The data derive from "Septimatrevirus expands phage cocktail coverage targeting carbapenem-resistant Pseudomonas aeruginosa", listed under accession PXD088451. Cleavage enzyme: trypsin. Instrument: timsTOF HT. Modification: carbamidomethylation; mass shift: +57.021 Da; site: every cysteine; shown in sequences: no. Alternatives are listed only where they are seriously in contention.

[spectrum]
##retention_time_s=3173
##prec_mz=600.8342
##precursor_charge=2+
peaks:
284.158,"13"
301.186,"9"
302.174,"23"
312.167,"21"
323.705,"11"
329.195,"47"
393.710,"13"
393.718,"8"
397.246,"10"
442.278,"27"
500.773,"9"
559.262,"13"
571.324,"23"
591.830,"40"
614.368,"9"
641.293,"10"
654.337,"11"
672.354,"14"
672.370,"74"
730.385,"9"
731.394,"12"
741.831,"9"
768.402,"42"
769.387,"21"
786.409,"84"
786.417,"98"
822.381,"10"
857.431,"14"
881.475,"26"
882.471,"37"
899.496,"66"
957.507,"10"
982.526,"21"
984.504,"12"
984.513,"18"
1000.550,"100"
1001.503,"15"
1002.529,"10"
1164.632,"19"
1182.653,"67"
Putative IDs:
1. TVTLNTELPGR (0.99)
Chemical formula: C51H89N15O18 | Explained intensity: 64% | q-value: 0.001 | Observed mass: 1199.654 Da | Order not shown by the fragments: T1-V2, P9-R11
Peak labels: {"b3-H2O": 284.158, "b3": 302.174, "y3-NH3": 312.167, "y3": 329.195, "y7²⁺": 393.710, "b4-H2O": 397.246, "y4": 442.278, "y9²⁺": 500.773, "y5": 571.324, "precursor-H2O²⁺": 591.830, "y6": 672.370, "y7-H2O": 768.402, "y7-NH3": 769.387, "y7": 786.409, "y8-H2O": 881.475, "y8-NH3": 882.471, "y8": 899.496, "y9-H2O": 982.526, "y9": 1000.550}